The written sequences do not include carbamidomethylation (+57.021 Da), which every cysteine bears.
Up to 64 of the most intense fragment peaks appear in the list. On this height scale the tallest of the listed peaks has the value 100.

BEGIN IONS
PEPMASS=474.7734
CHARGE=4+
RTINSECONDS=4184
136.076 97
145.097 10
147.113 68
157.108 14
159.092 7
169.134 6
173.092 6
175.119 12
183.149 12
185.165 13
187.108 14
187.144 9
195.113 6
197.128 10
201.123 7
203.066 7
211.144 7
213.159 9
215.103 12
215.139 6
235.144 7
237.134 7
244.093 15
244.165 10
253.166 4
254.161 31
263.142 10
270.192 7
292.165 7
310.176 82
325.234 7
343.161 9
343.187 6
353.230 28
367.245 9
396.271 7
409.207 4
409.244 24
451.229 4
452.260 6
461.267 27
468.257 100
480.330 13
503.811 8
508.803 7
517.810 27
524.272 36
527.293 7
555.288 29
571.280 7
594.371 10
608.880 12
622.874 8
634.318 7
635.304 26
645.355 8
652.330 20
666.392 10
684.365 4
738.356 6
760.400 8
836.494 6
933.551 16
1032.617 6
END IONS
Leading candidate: RPVDSPLRLPLQDVYK
Estimated confidence: confident
Modified residues: none; Monoisotopic mass: 1895.0629 Da; Mass error: +0.8 ppm; Backbone bonds with an ion: 11 of 15; Observed mass: 1895.064 Da
Assignments: Imm-Y (136.076), y1 (147.113), PV-CO internal (169.134), PL-CO internal (183.149), VD-CO internal (187.108), PV internal (197.128), DS internal (203.066), PL internal (211.144), VD internal (215.103), b2-NH3 (237.134), QD internal (244.093), b2 (254.161), LR internal (270.192), y2-H2O (292.165), y2 (310.176), a3 (325.234), QDV internal (343.161), b3 (353.230), PLR internal (367.245), y3 (409.244), b4-NH3 (451.229), b8-H2O²⁺ (452.260), b8²⁺ (461.267), b4 (468.257), PLRL internal (480.330), b9-H2O²⁺ (508.803), b9²⁺ (517.810), y4 (524.272), a5 (527.293), b5 (555.288), b11²⁺ (622.874)

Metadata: Peptides were generated by digestion with trypsin. Instrument = Q Exactive.